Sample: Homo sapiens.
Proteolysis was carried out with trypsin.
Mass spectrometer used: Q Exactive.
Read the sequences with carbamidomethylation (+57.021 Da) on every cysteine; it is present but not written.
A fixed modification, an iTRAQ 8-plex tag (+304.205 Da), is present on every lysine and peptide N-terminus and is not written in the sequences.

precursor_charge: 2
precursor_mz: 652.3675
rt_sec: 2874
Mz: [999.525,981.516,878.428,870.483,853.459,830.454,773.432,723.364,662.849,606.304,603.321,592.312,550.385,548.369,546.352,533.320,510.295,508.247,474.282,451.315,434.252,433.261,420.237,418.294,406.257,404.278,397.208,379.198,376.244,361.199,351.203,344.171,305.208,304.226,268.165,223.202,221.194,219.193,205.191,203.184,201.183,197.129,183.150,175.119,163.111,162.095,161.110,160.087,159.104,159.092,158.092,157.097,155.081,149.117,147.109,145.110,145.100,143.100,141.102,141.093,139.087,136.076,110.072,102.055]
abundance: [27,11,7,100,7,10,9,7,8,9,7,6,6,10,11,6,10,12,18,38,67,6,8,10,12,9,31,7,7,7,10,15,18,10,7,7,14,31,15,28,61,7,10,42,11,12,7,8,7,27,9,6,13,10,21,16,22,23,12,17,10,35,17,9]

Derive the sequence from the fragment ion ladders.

A precursor at m/z 652.3675 with charge 2+ means a neutral mass of 1302.720 Da.

y series, C-terminal end first, starting from the mass of water plus a proton (19.018):
y1 175.119: +156.101 = R
y2 361.199: +186.080 = W
y3 474.282: +113.083 = L/I
y4 603.321: +129.039 = a mass that would fit E
y6 773.432: +170.111 = possibly A + V, or G + L/I
y7 870.483: +97.051 = P
What remains between the final y ion and the whole peptide (MH+)? 433.24 = E with the terminal +304.21

b series, N-terminal end first, starting from the mass of a proton (1.007):
b1 434.252: +433.245 = E with the terminal +304.21
b? 830.454: +396.202 = residues left unassigned
Interval from the last b ion to the full peptide (MH+ less H2O): 455.26 = residues left unassigned

What the steps support is EP(170.111 Da)(129.039 Da)LWR; they leave the rest open. L = Leu or Ile.

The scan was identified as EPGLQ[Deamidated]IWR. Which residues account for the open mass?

170.111: GL, 170.106 by calculation
129.039: Q[Deamidated], 129.043 by calculation
The whole peptide comes to 1302.724 Da, against 1302.720 measured.

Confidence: very high, 99%
Marked peaks:
- 102.055: immonium E
- 158.092: y1-NH3
- 159.092: immonium W
- 175.119: y1
- 268.165: int(PGL)
- 344.171: y2-NH3
- 361.199: y2
- 397.208: int(PGLQ[Deamidated])
- 406.257: a1
- 434.252: b1
- 474.282: y3
- 510.295: int(PGLQ[Deamidated]I)
- 603.321: y4
- 773.432: y6
- 830.454: b5
- 853.459: y7-NH3
- 870.483: y7